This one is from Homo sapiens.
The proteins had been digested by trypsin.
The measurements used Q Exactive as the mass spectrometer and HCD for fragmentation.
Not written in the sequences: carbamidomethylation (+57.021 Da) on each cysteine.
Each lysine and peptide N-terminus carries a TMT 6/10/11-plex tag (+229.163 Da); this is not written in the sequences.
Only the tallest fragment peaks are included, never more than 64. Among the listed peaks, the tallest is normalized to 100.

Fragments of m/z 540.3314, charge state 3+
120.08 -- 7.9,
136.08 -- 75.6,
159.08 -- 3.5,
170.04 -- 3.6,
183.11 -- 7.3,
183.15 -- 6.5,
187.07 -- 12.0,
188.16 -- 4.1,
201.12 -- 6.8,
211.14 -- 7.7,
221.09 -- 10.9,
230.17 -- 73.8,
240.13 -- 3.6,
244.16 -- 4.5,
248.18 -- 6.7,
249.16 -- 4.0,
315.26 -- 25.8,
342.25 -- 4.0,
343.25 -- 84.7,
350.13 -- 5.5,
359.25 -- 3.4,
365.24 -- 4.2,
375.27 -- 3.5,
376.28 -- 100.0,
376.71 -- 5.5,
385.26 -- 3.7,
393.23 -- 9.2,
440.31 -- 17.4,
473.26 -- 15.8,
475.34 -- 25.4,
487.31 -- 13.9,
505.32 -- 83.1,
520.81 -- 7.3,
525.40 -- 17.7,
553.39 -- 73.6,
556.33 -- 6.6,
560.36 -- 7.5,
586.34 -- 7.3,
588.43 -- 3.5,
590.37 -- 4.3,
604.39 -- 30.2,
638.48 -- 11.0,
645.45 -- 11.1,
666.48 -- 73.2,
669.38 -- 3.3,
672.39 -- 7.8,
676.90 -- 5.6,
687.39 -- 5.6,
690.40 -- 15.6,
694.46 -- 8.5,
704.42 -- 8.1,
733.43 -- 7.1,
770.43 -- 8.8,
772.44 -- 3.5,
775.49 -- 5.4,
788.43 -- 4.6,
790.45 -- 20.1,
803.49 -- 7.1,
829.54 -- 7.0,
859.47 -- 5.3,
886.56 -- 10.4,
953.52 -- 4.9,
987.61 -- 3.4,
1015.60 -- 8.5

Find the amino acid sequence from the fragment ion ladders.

A precursor at m/z 540.3314 with charge 3+ means a neutral mass of 1617.972 Da.

y-ion ladder, read starting at the C-terminus, from H2O plus a proton (19.018):
y1 376.28: +357.26 = K(+229.16)
y2 505.32: +129.04 = E
y3 604.39: +99.07 = V
y4 733.43: +129.04 = E
y5 790.45: +57.02 = G
y6 953.52: +163.07 = Y
From: last y ion; to: whole peptide (MH+); difference: 665.46 = a gap of unknown composition

The b series is read from the N-terminus and starts from a proton (1.007):
b1 343.25: +342.24 = L/I with the terminal +229.16
b2 440.31: +97.06 = P
b3 553.39: +113.08 = L/I
b4 666.48: +113.09 = L/I
b5 829.54: +163.06 = Y
b6 886.56: +57.02 = G
b7 1015.60: +129.04 = E
Subtract the last b ion from the whole peptide (MH+, less water): 585.37 = a gap of unknown composition

Peptide match IPILYGEVEK; calc. mass 1617.975 Da. Telling L from I takes more than these masses.

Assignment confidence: confident
Matched peaks: 136.08 is Y immonium; 159.08 is internal GE-CO; 183.15 is internal PI-CO; 187.07 is internal GE; 211.14 is internal PI; 221.09 is internal YG; 230.17 is intact tag; 244.16 is y2-H2O++; 315.26 is a1; 343.25 is b1; 350.13 is internal YGE; 359.25 is y1-NH3; 376.28 is y1; 440.31 is b2; 487.31 is y2-H2O; 505.32 is y2; 525.40 is a3; 553.39 is b3; 604.39 is y3; 638.48 is a4; 666.48 is b4; 733.43 is y4; 772.44 is y5-H2O; 790.45 is y5; 829.54 is b5; 886.56 is b6; 953.52 is y6; 987.61 is a7; 1015.60 is b7